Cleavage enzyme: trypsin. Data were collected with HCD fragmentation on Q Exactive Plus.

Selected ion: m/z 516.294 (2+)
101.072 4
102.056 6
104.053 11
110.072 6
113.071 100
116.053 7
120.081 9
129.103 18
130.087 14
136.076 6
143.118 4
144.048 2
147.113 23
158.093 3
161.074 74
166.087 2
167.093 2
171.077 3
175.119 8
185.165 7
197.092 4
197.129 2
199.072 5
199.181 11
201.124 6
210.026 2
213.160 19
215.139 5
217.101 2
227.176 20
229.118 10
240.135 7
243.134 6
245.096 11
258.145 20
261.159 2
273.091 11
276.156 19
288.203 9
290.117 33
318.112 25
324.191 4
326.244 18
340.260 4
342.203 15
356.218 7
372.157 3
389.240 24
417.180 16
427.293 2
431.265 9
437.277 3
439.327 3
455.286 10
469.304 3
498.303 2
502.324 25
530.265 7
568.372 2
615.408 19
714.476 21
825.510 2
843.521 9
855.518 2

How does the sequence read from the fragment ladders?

Neutral mass 1030.573 Da (precursor m/z 516.294, 2+).

y series, C-terminal end first, starting from the mass of water plus a proton (19.018):
y1 147.113: +128.095 = K
y2 276.156: +129.043 = E
y3 389.240: +113.084 = L/I
y4 502.324: +113.084 = L/I
y5 615.408: +113.084 = L/I
y6 714.476: +99.068 = V
y7 843.521: +129.045 = E
Subtracting the last y ion from MH+: 188.06 = M with the terminal +57.02

Start at 1.007 (a proton) and follow the b series from the N-terminus:
b2 318.112: +317.105 = a gap that fits M + W (order open)
b3 417.180: +99.068 = V
b4 530.265: +113.085 = L/I

Match = (+57.02)-MEVILLEK, mass (calc.) = 1030.573 Da. Caveat: nothing in these steps tells L from I.

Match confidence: 0.85
Peak annotations: imm(E) 102.06, imm(M) 104.05, y1-H2O 129.10, y1-NH3 130.09, y1 147.11, a1 161.07, internal-VI-CO 185.17, internal-IL-CO 199.18, internal-EV-CO 201.12, internal-VI 213.16, internal-LE-CO 215.14, internal-IL 227.18, internal-EV 229.12, internal-LE 243.13, y2-H2O 258.15, y2 276.16, a2 290.12, b2 318.11, internal-EVI-H2O 324.19, internal-VIL 326.24, internal-ILL 340.26, internal-EVI 342.20, internal-LLE 356.22, y3 389.24, b3 417.18, internal-VILL 439.33, internal-EVIL 455.29, internal-ILLE 469.30, y4 502.32, b4 530.27, y5 615.41, y6 714.48, y7-H2O 825.51, y7 843.52